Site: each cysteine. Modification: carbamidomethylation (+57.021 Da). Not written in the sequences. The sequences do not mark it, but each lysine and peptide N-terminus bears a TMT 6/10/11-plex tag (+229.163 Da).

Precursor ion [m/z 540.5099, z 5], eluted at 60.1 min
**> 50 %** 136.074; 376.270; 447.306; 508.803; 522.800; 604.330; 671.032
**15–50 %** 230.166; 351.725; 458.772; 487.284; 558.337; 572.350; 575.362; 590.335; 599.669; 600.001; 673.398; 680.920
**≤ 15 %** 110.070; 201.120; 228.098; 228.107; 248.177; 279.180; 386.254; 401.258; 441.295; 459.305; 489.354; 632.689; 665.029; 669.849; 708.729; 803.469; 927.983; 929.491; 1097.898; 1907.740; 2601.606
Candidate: KDVDGAYMTKVDLQAK, probability 99%
Modified residues: only the fixed ones; Explained intensity: 80%; Bond coverage: 13 of 15; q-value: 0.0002; Protein match: Keratin, type II cytoskeletal 1 (KRT1, P04264); Residues: 289-304; Protein's organism: Homo sapiens
Fragment ions: 522.800 [b(6)^2], 604.330 [b(7)^2], 671.032 [b(12)^3], 447.306 [y(2)], 136.074 [Imm-Y], 376.270 [y(1)], 230.166 [intact tag], 458.772 [b(4)^2], 600.001 [b(10)^3 13C], 487.284 [b(5)^2], 575.362 [y(3)], 599.669 [b(10)^3], 673.398 [TKVD internal], 351.725 [b(2)^2], 572.350 [KVD internal], 680.920 [y(8)^2], 558.337 [y(3)-NH3], 803.469 [y(5)], 669.849 [b(8)^2], 708.729 [b(13)^3], 632.689 [b(11)^3], 441.295 [TK-H2O internal], 401.258 [b(3)^2], 459.305 [TK internal]

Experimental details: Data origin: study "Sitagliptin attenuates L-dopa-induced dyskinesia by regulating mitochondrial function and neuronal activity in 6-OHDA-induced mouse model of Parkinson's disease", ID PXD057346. Sample from Mus musculus. Digestion: trypsin. Instrument and fragmentation method: Orbitrap Exploris 240, HCD.